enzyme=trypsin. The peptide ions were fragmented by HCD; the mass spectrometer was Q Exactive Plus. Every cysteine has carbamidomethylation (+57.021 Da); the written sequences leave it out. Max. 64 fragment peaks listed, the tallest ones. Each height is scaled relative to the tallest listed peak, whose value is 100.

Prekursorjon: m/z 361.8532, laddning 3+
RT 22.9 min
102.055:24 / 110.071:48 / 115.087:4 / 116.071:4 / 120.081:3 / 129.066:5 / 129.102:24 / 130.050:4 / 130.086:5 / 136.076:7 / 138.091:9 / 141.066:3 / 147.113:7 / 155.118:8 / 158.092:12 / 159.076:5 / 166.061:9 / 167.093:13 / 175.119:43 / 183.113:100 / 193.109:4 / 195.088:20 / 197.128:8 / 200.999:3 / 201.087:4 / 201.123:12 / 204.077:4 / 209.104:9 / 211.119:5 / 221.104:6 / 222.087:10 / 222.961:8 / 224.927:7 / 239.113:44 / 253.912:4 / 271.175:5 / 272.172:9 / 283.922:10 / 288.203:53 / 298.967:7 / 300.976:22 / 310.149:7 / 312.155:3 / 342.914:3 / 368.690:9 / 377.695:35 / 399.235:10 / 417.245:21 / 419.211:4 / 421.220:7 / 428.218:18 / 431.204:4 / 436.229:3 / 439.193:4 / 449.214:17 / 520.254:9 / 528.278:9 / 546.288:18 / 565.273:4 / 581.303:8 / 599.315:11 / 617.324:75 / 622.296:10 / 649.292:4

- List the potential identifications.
  #1 EVTHAEEIR (99%)

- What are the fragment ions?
  617.324 -> y5+, 288.203 -> y2+, 110.071 -> imm. H, 239.113 -> int(TH), 175.119 -> y1+, 377.695 -> y6++, 102.055 -> a1+, 417.245 -> y3+, 428.218 -> y7++, 546.288 -> y4+, 449.214 -> b4-H2O+, 201.123 -> a2+, 158.092 -> y1-NH3+, 599.315 -> y5-H2O+, 399.235 -> y3-H2O+, 520.254 -> b5-H2O+, 368.690 -> y6-H2O++, 209.104 -> int(HA), 528.278 -> y4-H2O+, 310.149 -> int(THA), 221.104 -> int(TH-H2O), 211.119 -> int(TH-CO), 271.175 -> y2-NH3+, 419.211 -> y7-H2O++, 649.292 -> b6-H2O+, 439.193 -> int(THAE), 201.087 -> int(AE), 312.155 -> b3-H2O+

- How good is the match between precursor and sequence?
  The calculated value is m/z 361.8525, and the resulting error is +2.0 ppm.

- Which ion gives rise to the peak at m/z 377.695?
  The peak at m/z 377.695 is assigned to y6++, which represents the last 6 residues (HAEEIR), charge 2+.